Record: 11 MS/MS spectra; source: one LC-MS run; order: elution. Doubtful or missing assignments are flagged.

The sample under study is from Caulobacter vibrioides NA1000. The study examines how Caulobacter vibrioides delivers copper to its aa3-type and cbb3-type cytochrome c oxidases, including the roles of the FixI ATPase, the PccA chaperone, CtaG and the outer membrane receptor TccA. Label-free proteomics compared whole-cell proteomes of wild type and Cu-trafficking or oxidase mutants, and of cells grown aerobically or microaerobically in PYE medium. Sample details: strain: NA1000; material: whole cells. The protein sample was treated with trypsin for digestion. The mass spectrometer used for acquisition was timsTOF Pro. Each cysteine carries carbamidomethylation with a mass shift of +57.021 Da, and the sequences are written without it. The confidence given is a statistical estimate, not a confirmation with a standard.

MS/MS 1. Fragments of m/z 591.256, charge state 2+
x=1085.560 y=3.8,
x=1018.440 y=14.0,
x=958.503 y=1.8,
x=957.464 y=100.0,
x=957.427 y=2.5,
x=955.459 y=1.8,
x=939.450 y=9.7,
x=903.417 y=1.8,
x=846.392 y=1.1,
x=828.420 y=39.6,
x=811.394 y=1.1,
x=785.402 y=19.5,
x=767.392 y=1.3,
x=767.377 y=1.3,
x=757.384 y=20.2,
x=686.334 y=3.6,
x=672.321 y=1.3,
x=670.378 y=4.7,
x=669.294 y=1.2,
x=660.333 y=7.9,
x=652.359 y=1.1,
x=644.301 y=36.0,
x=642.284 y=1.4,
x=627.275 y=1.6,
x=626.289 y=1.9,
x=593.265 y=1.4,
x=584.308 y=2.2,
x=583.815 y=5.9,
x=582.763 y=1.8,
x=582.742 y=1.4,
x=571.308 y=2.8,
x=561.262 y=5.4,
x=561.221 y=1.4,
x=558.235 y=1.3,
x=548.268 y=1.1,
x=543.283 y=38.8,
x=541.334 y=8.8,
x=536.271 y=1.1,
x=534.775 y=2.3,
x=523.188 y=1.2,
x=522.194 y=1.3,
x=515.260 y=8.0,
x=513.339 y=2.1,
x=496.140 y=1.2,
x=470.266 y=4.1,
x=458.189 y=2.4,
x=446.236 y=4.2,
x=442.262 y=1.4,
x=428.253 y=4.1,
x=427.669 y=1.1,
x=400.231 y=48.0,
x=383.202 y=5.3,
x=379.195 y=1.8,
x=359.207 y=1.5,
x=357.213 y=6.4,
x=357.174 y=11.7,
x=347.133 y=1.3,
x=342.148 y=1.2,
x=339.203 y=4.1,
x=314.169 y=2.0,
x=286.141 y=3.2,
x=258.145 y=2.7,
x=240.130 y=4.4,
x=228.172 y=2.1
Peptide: YN(+0.98)GGEVDSPSR
ID confidence: very likely
Mods: deamidation on N2
Elemental formula: C48H72N14O21
Explained intensity: 8%
Observed mass: 1180.497 Da
Annotation: 1018.440 y10, 660.333 y6, 561.262 y5, 446.236 y4, 903.417 y9, 359.207 y3, 582.742 precursor-NH3^2, 846.392 y8

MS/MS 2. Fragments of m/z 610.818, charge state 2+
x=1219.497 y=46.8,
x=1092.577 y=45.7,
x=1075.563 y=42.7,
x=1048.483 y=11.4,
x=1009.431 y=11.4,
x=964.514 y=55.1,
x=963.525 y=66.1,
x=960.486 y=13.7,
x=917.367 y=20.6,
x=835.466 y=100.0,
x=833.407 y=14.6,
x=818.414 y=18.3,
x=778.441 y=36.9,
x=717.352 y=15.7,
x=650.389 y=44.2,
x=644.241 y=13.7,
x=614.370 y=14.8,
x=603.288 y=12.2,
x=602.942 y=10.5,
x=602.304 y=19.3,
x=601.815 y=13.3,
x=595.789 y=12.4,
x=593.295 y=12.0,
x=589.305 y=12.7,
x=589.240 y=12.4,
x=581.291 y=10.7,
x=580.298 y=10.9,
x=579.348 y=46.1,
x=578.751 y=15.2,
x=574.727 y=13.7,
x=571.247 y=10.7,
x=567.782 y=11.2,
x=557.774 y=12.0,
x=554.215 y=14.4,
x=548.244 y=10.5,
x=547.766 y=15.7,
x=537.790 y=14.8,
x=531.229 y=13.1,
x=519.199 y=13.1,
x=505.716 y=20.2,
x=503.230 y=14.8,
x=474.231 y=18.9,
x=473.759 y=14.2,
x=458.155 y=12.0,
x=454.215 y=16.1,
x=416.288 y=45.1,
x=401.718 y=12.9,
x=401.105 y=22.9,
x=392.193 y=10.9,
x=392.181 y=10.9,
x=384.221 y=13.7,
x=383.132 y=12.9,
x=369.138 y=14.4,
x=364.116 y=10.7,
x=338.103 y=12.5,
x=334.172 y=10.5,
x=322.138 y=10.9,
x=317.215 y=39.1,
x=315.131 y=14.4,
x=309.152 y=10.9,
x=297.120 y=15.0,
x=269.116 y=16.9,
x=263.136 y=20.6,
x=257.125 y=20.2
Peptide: AGQQ(+0.98)GQAYVVAK
ID confidence: very likely
Mods: deamidation on Q4
Elemental formula: C53H85N15O18
Explained intensity: 43%
Observed mass: 1219.621 Da
Annotation: 835.466 y8, 964.514 y9, 579.348 y5, 1092.577 y10, 416.288 y4, 650.389 y6, 1075.563 y10-NH3, 317.215 y3, 778.441 y7, 257.125 b3, 602.304 precursor-NH3^2, 315.131 int(GQQ(+0.98)), 369.138 b4-NH3, 554.215 b6-NH3, 601.815 precursor-H2O^2, 571.247 b6

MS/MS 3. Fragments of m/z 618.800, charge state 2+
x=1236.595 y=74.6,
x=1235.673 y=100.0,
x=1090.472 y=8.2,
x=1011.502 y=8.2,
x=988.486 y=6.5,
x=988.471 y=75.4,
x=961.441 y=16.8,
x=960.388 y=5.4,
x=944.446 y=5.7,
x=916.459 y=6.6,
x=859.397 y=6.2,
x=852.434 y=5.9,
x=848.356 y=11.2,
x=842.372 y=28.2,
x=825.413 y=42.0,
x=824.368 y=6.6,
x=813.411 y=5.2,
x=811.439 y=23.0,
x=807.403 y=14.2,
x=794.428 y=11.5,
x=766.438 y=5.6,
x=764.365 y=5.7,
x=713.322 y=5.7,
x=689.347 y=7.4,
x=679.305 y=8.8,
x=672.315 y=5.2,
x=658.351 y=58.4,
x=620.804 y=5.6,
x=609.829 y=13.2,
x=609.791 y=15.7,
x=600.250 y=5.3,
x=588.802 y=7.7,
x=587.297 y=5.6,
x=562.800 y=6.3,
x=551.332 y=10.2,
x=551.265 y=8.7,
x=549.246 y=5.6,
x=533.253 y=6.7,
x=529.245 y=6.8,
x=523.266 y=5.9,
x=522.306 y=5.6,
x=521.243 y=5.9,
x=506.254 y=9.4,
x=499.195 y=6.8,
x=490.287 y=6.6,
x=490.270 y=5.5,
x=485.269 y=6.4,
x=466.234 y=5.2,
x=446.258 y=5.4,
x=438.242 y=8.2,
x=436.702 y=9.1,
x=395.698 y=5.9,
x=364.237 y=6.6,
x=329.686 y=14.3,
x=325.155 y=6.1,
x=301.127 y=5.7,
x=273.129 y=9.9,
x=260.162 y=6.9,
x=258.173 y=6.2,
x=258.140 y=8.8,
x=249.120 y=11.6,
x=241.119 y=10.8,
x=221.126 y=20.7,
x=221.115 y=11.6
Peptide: TFYHTD(-18.01)TLEK
ID confidence: toss-up
Other possibilities: TFYHT(-18.01)DTLEK (long shot); TFYHTDT(-18.01)LEK (long shot)
Positional isomers that this scan does not fully resolve.
Observed mass: 1235.585 Da
Annotation, taking the likeliest candidate: 988.471 y8, 1236.595 precursor, 825.413 y7, 221.126 a2, 961.441 b8, 609.791 precursor-H2O^2, 807.403 y7-H2O, 249.120 b2, 848.356 b7, 258.140 y2-H2O, 1090.472 b9, 499.195 int(YHTD(-18.01)), 490.287 y4, 549.246 b4, 587.297 y5

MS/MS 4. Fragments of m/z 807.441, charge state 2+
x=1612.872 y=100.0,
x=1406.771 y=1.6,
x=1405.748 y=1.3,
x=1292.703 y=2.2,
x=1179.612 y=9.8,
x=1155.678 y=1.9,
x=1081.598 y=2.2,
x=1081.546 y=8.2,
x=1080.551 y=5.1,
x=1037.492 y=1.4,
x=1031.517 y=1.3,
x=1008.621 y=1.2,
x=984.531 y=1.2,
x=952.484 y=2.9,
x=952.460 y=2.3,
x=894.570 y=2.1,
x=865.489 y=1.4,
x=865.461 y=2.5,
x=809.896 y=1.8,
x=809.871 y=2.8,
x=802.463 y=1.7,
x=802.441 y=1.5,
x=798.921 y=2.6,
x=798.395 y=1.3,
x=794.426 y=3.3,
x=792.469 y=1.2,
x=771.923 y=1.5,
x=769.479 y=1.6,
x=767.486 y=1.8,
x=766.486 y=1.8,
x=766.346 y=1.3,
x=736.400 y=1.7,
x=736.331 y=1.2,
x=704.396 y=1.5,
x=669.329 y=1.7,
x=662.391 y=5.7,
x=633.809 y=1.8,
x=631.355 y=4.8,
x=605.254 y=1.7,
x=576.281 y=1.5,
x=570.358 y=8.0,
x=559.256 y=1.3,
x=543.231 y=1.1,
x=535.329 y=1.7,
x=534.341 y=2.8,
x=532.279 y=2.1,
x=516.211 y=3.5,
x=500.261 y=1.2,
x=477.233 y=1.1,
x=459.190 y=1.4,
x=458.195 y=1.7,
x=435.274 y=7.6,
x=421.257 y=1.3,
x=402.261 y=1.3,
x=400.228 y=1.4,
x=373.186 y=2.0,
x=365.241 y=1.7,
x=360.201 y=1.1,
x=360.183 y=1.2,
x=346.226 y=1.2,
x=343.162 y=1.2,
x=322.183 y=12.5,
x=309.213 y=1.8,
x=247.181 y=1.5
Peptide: AHLIVQSAYVTAGQR
ID confidence: near certain
Mods: none
Elemental formula: C71H116N22O21
Explained intensity: 27%
Observed mass: 1612.867 Da
Specificity: one end was not made by the enzyme
Annotation: 322.183 b3, 1179.612 y11, 435.274 b4, 662.391 b6, 1080.551 y10, 631.355 y6, 794.426 y7, 952.484 y9, 534.341 b5, 798.921 precursor-NH3^2, 865.461 y8, 1292.703 y12, 532.279 y5, 802.463 b8-H2O, 771.923 y14^2, 360.201 y3

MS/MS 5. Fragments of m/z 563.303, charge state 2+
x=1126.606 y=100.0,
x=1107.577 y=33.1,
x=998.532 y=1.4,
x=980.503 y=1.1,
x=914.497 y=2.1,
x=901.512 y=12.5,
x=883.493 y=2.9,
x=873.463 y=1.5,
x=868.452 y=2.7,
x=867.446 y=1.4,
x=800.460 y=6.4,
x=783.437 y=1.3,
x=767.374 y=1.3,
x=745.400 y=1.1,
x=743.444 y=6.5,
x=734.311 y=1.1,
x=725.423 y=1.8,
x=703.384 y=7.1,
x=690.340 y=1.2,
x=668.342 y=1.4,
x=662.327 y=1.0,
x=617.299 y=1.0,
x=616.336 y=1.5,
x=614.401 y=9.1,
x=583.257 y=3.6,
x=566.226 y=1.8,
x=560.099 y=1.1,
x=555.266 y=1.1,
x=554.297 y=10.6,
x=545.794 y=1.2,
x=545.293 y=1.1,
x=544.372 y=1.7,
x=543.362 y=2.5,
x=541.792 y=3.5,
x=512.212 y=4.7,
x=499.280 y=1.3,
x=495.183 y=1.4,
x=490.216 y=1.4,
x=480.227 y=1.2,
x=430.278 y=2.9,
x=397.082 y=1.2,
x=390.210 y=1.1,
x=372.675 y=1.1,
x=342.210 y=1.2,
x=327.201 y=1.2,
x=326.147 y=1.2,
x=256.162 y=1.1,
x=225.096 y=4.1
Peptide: unassigned
Observed mass: 1124.591 Da

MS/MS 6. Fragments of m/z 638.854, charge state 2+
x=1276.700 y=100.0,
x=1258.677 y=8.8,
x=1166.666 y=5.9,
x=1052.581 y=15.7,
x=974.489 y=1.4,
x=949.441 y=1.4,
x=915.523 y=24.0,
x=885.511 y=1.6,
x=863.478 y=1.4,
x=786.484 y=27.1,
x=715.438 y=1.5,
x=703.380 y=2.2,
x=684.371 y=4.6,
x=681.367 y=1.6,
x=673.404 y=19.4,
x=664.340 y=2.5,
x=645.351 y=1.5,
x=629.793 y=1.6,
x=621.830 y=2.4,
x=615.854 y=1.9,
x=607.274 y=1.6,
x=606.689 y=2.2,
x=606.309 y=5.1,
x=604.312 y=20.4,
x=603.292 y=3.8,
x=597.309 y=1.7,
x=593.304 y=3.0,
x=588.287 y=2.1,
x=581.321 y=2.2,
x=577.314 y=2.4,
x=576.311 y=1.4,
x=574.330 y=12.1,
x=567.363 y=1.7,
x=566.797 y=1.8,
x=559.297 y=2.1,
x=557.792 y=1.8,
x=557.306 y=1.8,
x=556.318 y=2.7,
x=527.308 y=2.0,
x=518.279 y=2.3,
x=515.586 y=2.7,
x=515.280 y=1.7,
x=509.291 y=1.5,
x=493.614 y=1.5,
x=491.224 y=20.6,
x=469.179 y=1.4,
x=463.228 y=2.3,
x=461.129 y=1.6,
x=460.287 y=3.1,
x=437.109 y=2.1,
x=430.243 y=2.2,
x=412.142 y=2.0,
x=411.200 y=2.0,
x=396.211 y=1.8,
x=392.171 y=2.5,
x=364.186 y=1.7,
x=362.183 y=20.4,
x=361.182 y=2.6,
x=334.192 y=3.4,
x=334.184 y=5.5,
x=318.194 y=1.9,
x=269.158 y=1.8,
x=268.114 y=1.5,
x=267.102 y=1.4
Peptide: (-18.01)-ELHELVNTALR
ID confidence: likely
Observed mass: 1275.693 Da
Annotation: 1276.700 precursor, 786.484 y7, 915.523 y8, 491.224 b4, 362.183 b3, 604.312 b5, 673.404 y6, 1052.581 y9, 574.330 y5, 334.184 a3, 460.287 y4, 556.318 y5-H2O, 518.279 y9-NH3^2, 463.228 a4, 703.380 b6, 557.306 y5-NH3, 576.311 a5

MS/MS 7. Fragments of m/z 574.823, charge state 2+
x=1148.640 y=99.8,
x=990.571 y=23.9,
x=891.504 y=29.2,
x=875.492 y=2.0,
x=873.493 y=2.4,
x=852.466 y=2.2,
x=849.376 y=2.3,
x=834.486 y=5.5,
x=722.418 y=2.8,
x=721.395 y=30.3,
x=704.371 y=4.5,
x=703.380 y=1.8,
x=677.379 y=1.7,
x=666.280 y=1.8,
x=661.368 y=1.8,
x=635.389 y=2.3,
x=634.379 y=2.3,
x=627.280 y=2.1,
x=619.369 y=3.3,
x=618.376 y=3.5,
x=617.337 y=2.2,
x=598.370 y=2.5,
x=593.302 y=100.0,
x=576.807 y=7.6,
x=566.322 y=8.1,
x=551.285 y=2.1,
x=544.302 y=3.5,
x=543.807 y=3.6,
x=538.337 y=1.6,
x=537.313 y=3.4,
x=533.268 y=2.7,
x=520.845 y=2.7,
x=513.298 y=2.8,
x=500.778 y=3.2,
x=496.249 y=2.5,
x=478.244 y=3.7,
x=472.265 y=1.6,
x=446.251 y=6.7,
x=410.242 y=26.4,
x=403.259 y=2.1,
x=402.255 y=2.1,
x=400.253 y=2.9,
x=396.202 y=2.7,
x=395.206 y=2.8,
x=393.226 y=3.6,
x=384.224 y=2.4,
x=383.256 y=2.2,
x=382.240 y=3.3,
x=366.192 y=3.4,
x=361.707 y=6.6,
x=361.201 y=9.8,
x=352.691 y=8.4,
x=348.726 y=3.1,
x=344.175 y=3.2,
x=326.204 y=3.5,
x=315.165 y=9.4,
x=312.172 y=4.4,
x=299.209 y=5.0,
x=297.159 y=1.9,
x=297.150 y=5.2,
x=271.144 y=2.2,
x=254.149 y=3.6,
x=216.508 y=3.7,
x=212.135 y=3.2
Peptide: GTVGIKPTYGR
ID confidence: near certain
Mods: none
Elemental formula: C51H85N15O15
Explained intensity: 74%
Observed mass: 1147.631 Da
Specificity: one end was not made by the enzyme
Annotation: 593.302 y5, 1148.640 precursor, 721.395 y6, 891.504 y8, 410.242 b5-H2O, 990.571 y9, 361.201 y6^2, 315.165 b4, 352.691 y6-NH3^2, 446.251 y8^2, 834.486 y7, 299.209 int(GIK), 704.371 y6-NH3, 478.244 y4-H2O, 537.313 y10-H2O^2, 395.206 y3, 496.249 y4, 873.493 y8-H2O, 635.389 b7-H2O, 297.159 y5^2, 703.380 y6-H2O, 538.337 b6-H2O

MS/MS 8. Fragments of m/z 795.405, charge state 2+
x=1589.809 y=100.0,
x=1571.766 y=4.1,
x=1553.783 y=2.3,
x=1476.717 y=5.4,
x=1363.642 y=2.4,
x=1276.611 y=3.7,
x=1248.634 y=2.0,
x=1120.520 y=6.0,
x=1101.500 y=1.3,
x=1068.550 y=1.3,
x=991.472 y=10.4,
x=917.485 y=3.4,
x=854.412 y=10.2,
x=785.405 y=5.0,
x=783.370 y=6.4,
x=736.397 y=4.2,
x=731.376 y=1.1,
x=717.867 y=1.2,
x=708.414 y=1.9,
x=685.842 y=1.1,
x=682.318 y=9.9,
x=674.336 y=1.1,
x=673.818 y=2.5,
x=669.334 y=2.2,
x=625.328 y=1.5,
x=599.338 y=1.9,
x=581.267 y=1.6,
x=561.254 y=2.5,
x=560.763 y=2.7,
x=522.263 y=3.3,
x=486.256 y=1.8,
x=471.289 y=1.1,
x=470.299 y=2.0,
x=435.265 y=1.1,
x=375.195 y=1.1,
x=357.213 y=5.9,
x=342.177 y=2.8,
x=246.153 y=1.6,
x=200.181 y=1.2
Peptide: LLSGVEHANFFEAR
ID confidence: near certain
Mods: none
Elemental formula: C72H108N20O21
Explained intensity: 83%
Observed mass: 1588.795 Da
Specificity: one end was not made by the enzyme
Annotation: 1589.809 precursor, 991.472 y8, 854.412 y7, 682.318 y12^2, 783.370 y6, 1120.520 y9, 357.213 int(LSGV), 1476.717 y13, 736.397 b7, 1276.611 y11, 522.263 y4, 560.763 y9^2, 673.818 y12-NH3^2, 1363.642 y12, 669.334 y5, 470.299 b5, 599.338 b6, 246.153 y2, 1068.550 b10, 375.195 y3

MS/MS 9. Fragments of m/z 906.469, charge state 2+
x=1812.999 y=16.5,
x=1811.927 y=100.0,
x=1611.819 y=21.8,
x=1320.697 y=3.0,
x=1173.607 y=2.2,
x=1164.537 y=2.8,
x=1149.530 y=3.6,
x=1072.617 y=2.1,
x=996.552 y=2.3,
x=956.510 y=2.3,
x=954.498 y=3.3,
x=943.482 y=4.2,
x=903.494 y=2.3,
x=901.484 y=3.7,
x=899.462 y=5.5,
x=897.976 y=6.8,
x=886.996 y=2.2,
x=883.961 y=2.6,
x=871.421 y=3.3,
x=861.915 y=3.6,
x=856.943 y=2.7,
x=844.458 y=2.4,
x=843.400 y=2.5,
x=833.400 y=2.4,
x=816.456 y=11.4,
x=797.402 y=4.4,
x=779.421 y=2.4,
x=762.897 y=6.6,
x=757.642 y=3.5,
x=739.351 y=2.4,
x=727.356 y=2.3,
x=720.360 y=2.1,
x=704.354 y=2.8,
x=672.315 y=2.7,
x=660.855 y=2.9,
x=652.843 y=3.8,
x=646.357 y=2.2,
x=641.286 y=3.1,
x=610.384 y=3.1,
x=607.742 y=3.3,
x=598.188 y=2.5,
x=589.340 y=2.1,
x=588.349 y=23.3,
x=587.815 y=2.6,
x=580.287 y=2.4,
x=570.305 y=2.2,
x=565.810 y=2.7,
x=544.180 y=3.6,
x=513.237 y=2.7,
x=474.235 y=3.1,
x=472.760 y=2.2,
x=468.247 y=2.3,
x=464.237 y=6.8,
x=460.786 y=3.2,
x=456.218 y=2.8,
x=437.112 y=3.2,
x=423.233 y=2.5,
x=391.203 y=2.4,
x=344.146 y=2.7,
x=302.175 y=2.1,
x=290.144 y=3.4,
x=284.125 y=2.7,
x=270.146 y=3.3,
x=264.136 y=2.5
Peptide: TVSGFFTQQLN(+0.98)GLKDR
ID confidence: near certain
Mods: deamidation on N11
Elemental formula: C80H126N22O26
Explained intensity: 53%
Observed mass: 1810.923 Da
Annotation: 1811.927 precursor, 588.349 y5, 1611.819 y14, 816.456 y7, 762.897 y13^2, 797.402 y14-H2O^2, 290.144 y2, 270.146 b3-H2O, 474.235 b5-H2O, 1320.697 y11, 660.855 y11^2, 1173.607 y10, 472.760 y8^2

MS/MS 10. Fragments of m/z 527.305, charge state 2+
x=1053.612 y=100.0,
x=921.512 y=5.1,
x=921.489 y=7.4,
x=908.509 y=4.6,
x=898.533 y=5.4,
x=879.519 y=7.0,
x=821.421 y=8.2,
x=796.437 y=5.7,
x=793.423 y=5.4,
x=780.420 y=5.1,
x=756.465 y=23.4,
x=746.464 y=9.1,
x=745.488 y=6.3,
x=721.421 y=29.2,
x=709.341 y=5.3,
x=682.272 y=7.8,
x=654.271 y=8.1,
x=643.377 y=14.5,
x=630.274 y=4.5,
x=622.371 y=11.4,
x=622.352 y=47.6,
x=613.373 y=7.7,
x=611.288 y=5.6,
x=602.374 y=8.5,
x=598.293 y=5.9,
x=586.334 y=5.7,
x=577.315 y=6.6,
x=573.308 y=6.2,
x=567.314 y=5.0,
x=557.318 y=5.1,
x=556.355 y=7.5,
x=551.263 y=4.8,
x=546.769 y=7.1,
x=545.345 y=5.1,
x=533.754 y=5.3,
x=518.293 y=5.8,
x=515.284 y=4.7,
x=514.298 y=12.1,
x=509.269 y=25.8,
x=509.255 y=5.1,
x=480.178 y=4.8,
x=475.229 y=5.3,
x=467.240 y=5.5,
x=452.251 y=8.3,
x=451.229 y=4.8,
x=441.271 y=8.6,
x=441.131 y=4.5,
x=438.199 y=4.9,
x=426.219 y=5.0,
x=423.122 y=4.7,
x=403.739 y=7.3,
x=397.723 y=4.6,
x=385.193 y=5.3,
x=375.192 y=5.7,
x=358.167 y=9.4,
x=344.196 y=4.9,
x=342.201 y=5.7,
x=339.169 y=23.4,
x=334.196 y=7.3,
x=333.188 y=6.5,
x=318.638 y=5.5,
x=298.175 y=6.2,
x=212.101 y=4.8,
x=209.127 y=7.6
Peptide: QE(-18.01)VLGLVWK
ID confidence: likely
Observed mass: 1052.595 Da
Annotation: 1053.612 precursor, 622.352 b6, 721.421 b7, 509.269 b5, 339.169 b3, 602.374 y5, 452.251 b4, 333.188 y2, 518.293 precursor-H2O^2, 545.345 y4, 212.101 a2, 908.509 y8-NH3

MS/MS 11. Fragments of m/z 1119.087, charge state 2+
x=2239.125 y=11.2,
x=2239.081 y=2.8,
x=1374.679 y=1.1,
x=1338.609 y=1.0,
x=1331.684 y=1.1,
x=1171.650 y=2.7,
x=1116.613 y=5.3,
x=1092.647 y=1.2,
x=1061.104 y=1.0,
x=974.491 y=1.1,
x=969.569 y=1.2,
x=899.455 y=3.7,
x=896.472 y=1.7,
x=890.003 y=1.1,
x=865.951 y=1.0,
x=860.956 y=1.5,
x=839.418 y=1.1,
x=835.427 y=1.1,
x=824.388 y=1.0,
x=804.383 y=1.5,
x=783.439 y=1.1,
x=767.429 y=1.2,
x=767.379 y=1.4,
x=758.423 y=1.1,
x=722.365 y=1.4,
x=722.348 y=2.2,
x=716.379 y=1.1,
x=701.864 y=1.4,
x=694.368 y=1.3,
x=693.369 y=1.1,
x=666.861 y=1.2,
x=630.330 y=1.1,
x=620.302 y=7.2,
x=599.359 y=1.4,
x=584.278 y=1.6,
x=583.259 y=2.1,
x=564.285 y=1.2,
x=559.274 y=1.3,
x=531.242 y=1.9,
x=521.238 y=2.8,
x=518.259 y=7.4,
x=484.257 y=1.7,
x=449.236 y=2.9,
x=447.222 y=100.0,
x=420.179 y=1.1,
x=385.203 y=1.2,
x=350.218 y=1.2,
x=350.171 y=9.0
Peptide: VTSGGFAPSLGFPIAIGFAPPAY
ID confidence: very likely
Mods: none
Elemental formula: C109H157N23O28
Explained intensity: 69%
Observed mass: 2236.159 Da
Specificity: one end was not made by the enzyme
Annotation: 447.222 y4, 350.171 y3, 518.259 y5, 620.302 b7, 1116.613 y11, 899.455 b10-H2O, 722.348 y7, 804.383 b9, 1331.684 b14, 974.491 b11, 835.427 y8